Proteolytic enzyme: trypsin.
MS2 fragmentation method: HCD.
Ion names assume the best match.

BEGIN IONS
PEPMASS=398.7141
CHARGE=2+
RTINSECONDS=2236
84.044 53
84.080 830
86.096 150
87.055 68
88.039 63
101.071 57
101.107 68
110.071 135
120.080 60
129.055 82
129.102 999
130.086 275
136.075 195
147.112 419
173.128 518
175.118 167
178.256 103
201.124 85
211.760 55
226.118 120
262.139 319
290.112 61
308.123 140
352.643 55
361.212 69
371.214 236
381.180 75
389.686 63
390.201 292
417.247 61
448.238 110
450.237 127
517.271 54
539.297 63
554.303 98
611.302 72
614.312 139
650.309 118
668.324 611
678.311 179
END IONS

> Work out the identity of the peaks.
  147.11 y1 +K
  262.14 y2 +D
  361.21 y3 +V
  448.24 y4 +S
  611.30 y5 +Y
  668.32 y6 +G
  650.31 b6
  129.10 y1-H2O
  130.09 y1-NH3
  517.27 b5-H2O
  101.11 a1
  390.20 precursor-NH3(2+)
  290.11 int GYS-H2O
  308.12 int GYS
  84.08 Imm-K-NH3
  88.04 Imm-D
  136.08 Imm-Y

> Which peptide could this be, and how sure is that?
KGYSVDK
Confidence in the match: 99%

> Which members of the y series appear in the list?
y1, y2, y3, y4, y5 and y6.

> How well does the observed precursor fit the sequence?
Error in ppm: +1.2 (calculated m/z 398.7136).